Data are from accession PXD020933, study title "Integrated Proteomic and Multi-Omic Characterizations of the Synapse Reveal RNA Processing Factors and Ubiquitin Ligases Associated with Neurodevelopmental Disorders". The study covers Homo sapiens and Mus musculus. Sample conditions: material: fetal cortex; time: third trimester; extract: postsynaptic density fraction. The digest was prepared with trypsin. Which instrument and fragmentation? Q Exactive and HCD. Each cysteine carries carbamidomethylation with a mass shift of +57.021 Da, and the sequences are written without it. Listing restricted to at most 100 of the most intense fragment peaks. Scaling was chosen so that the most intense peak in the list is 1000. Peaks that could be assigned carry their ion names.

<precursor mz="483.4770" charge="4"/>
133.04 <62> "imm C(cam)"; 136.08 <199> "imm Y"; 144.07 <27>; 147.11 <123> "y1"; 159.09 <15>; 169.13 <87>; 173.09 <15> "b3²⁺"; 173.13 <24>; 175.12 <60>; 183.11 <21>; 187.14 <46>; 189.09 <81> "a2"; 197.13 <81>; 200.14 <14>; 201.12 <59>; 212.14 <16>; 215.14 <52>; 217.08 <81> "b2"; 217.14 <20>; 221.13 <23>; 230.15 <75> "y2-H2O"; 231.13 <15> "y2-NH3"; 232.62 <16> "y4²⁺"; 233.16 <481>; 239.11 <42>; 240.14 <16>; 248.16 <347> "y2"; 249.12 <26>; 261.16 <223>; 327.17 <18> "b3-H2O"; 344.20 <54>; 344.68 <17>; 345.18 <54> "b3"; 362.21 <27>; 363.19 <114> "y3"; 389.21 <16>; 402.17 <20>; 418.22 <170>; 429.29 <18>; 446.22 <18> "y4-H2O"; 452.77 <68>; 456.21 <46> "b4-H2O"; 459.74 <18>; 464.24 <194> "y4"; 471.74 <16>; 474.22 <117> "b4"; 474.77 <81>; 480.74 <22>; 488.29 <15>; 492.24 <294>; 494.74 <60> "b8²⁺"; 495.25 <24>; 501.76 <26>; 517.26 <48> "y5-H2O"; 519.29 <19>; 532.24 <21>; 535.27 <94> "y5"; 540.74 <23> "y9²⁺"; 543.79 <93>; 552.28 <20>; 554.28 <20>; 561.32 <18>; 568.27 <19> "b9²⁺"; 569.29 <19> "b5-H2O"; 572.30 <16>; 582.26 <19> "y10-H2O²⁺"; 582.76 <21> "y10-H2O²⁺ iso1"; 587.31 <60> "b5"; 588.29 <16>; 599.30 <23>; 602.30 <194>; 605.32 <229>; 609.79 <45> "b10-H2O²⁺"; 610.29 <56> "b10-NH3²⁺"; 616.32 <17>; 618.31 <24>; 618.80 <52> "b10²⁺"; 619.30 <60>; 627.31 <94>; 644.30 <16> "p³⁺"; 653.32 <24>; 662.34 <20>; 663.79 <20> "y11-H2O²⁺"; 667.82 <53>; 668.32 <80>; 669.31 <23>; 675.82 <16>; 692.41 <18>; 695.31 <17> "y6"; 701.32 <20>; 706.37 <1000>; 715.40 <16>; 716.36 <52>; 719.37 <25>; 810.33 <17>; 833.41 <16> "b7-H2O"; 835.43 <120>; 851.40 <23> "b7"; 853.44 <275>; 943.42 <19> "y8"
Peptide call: DTKEIYTHFTCATDTK
Confidence: almost certain
Mods: only the fixed ones | Chemical formula: C83H127N21O30S | Matched intensity: 31% | Cleavages seen: 13 of 15 | Observed mass: 1929.879 Da